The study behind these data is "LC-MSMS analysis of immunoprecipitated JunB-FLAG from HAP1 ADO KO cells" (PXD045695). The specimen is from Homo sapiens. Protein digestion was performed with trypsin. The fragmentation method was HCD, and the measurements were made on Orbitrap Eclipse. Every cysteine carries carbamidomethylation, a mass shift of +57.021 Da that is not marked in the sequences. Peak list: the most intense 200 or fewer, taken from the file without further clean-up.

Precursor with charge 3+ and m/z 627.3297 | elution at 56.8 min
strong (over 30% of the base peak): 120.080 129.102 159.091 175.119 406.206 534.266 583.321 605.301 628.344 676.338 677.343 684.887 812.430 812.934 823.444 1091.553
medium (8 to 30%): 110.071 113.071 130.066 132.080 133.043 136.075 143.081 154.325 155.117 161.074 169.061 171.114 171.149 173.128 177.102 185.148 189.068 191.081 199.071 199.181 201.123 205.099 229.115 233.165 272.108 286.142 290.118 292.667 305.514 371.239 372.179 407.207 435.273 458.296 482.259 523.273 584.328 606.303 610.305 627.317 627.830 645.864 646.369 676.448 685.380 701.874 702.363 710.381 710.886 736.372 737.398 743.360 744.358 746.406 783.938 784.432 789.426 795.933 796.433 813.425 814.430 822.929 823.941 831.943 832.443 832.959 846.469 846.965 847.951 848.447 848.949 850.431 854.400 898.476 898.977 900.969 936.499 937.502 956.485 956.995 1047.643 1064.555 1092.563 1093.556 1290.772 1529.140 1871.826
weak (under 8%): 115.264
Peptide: GMTVEGLKQFIAAQGSSR
Est. probability: 99%
Modifications: none; Mass error: +2.7 ppm; Share of listed intensity explained: 34%; Bonds covered: 11 of 17; Source protein: Bifunctional glutamate/proline--tRNA ligase (EPRS1, P07814); Residues: 465-482
Labelled peaks:
F immonium 120.080
a2+ 161.074
y1+ 175.119
b2+ 189.068
b3-H2O+ 272.108
internal-VEG 286.142
b3+ 290.118
y4+ 406.206
y4+ iso1 407.207
y5+ 534.266
y6+ 605.301
y6+ iso1 606.303
y7+ 676.338
y7+ iso1 677.343
y14-H2O++ 737.398
y14++ 746.406
y8+ 789.426
y15++ 795.933
y15++ iso1 796.433
y16++ 846.469
y16++ iso1 846.965
y9+ 936.499
y9+ iso1 937.502
y10+ 1064.555
b10+ 1091.553
b10+ iso1 1092.563